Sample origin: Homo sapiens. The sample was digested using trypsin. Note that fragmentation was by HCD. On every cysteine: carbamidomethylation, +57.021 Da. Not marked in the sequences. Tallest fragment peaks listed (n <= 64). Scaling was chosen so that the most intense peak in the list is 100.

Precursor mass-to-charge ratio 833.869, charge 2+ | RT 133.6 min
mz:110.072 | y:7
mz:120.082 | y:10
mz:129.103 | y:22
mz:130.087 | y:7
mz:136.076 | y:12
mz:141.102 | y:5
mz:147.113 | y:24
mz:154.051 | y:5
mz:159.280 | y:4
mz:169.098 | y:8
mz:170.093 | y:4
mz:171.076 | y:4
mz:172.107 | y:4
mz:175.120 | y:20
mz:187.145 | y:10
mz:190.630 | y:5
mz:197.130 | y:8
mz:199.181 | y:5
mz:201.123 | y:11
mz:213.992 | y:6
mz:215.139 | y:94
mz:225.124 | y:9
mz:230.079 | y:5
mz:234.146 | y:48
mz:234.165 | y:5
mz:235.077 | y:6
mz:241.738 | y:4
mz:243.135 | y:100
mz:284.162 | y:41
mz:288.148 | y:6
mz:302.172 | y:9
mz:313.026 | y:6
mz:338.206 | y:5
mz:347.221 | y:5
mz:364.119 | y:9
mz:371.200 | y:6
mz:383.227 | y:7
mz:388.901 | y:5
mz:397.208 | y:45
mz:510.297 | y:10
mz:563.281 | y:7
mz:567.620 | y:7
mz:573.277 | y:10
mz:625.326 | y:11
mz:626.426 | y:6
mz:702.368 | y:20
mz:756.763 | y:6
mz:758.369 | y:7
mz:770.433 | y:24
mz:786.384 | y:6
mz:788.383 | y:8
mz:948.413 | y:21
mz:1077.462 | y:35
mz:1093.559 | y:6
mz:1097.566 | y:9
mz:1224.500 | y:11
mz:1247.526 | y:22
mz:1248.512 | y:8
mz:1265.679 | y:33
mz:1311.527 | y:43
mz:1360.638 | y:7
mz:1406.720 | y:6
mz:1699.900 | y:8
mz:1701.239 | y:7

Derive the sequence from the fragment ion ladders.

Precursor: m/z 833.869; charge: 2+; neutral mass: 1665.723 Da.

y series, reading in from the C-terminus, initial value water plus a proton (19.018):
y1 147.113: +128.095 = K
y2 234.146: +87.033 = S
y3 397.208: +163.062 = Y
y4 510.297: +113.089 = L/I
y5 625.326: +115.029 = D
y6 788.383: +163.057 = Y
y7 948.413: +160.030 = C(+57.02)
y8 1077.462: +129.049 = E
y9 1224.500: +147.038 = M(+15.99)
y10 1311.527: +87.027 = S
Beyond the last y ion, up to the whole peptide (MH+): 355.20 = unidentified residues

Result: <gap 355.20>SM[+15.9949]ECYDLYSK, incomplete where a mass is shown. Any L could be I.

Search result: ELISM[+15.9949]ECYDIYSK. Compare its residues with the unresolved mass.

ELI weighs 355.211, for the gap of 355.20.
Peptide mass: 1665.727 Da (calculated).

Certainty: 0.99
Peak assignments: 129.103 = y1-H2O+; 130.087 = y1-NH3+; 136.076 = immonium Y; 147.113 = y1+; 201.123 = internal-IS; 215.139 = a2+; 225.124 = b2-H2O+; 234.146 = y2+; 235.077 = internal-SM[+15.9949]; 243.135 = b2+; 338.206 = b3-H2O+; 364.119 = internal-SM[+15.9949]E; 397.208 = y3+; 510.297 = y4+; 625.326 = y5+; 788.383 = y6+; 948.413 = y7+; 1077.462 = y8+; 1224.500 = y9+; 1247.526 = y10-CH4SO+; 1311.527 = y10+